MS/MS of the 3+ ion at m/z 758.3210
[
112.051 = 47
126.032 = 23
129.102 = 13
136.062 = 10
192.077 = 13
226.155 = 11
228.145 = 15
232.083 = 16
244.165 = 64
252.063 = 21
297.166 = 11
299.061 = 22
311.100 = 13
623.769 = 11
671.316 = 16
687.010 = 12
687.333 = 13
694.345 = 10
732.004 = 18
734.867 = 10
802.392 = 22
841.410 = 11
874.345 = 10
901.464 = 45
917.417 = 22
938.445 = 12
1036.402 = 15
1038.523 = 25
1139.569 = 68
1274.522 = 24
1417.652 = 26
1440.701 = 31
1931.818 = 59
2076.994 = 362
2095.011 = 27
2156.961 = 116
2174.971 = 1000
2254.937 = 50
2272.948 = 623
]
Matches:
1. RAS(ph)VGS(ph)DVSDTHVDEEGKPK (confidence 85%)
2. something else (confidence 15%)
PTMs: phosphorylation on S3 and phosphorylation on S6 | Chemical formula: C86H143N27O41P2 | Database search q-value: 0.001 | Protein: Uncharacterized protein (A0A913XAP5) | Order taken from the database: R1-A2, S3-D7, S9-D10, D14-K18, P19-K20
Assignments: y2 at 244.165 | y7 at 802.392 | y8 at 901.464 | y9 at 1038.523 | y10 at 1139.569 | y12²⁺ at 671.316 | y13 at 1440.701 | b2 at 228.145 | y1-H2O at 129.102 | y2-H2O at 226.155 | b3-H3PO4 at 297.166 | b10-H3PO4 at 1036.402 | b12-H3PO4 at 1274.522 | b18-H3PO4 at 1931.818 | p at 2272.948

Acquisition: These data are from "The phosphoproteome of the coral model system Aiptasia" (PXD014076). Material from Exaiptasia diaphana was analysed. Recorded for this sample: material: whole anemones; extract: TiO2 phosphopeptide enrichment after high pH fractionation. Enzymatic digestion was performed using trypsin. Fragment peaks have been charge-reduced to 1+ wherever their charge could be determined.